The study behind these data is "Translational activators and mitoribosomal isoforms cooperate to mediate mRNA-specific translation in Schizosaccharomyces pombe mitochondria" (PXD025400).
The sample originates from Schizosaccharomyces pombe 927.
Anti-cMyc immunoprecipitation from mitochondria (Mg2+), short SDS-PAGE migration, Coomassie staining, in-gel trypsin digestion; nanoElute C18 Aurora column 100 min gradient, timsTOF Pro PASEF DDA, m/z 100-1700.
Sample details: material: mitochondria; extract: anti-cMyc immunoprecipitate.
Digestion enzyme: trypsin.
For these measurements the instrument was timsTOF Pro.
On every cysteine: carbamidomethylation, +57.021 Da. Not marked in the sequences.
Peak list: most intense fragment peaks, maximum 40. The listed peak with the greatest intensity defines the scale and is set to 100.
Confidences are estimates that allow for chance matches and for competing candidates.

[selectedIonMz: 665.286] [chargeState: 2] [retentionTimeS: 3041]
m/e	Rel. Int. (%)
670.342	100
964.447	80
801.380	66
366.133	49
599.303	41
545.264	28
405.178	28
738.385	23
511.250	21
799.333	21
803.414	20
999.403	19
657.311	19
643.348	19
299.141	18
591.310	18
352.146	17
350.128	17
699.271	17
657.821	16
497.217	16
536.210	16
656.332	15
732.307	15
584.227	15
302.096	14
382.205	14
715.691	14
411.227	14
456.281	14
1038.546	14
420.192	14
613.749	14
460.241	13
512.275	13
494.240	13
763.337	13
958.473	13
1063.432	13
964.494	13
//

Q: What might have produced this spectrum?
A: SDYYMASTYTK, 0.99

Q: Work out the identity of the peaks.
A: 366.13 (b3), 411.23 (y3), 512.28 (y4), 599.30 (y5), 670.34 (y6), 801.38 (y7), 964.45 (y8)

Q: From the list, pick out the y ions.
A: y3, y4, y5, y6, y7 and y8.

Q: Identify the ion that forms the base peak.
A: m/z 670.342 is identified as y6, representing the last 6 residues (ASTYTK), charge 1+.